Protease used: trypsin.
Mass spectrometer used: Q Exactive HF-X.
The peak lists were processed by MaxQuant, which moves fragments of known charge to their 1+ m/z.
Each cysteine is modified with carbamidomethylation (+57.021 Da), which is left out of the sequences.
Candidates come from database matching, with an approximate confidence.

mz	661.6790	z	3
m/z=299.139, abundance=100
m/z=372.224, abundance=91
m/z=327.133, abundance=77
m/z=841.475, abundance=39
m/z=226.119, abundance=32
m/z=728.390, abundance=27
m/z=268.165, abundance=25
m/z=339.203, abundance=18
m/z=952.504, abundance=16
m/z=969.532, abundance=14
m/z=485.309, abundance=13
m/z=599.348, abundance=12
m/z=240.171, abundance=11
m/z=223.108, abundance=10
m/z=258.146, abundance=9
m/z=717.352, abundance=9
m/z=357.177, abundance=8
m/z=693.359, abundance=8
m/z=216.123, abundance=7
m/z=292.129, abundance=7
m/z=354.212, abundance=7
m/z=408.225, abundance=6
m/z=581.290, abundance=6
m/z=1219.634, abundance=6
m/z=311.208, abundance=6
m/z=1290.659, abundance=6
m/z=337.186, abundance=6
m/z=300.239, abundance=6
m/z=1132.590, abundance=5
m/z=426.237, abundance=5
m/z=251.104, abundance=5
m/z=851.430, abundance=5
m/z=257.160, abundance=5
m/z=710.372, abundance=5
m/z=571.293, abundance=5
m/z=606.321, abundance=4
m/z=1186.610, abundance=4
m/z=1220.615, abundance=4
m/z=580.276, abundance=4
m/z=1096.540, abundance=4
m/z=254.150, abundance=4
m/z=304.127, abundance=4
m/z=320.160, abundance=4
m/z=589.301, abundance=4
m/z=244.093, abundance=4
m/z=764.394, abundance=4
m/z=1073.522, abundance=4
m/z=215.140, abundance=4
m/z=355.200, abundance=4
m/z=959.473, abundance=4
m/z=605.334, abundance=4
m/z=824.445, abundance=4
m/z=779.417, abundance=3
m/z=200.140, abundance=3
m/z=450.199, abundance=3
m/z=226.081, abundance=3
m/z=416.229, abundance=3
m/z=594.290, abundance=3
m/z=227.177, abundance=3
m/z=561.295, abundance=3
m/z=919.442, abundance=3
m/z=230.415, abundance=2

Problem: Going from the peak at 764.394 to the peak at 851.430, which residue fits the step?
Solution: The interval measures 87.036 and matches serine (S), residue mass 87.032.

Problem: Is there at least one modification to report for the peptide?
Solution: No, none.

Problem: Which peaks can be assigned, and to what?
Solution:
m/z 372.224: y3
m/z 485.309: y4
m/z 599.348: y5
m/z 728.390: y6
m/z 841.475: y7
m/z 969.532: y8
m/z 1132.590: y9
m/z 1219.634: y10
m/z 1290.659: y11
m/z 779.417: y14++
m/z 327.133: b2
m/z 580.276: b5
m/z 693.359: b6
m/z 764.394: b7
m/z 851.430: b8
m/z 257.160: y2-H2O
m/z 258.146: y2-NH3
m/z 354.212: y3-H2O
m/z 355.200: y3-NH3
m/z 710.372: y6-H2O
m/z 824.445: y7-NH3
m/z 952.504: y8-NH3
m/z 299.139: a2
m/z 223.108: internal SY-CO
m/z 226.081: internal EN-H2O
m/z 226.119: internal PQ
m/z 244.093: internal EN
m/z 251.104: internal SY
m/z 254.150: internal VPG
m/z 268.165: internal PGI
m/z 292.129: internal YQ
m/z 339.203: internal LPQ
m/z 357.177: internal LEN
m/z 426.237: internal PGIAS
m/z 450.199: internal ASYQ

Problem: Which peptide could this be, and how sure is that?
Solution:
#1 YYVPGIASYQLENLPQK [secure]

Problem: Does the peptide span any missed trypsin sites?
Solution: Count: 0.

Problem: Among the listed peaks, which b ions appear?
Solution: b2, b5, b6, b7 and b8.

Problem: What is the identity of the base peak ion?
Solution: The peak at m/z 299.139 is assigned to a2, which represents the first 2 residues (YY), charge 1+, minus CO.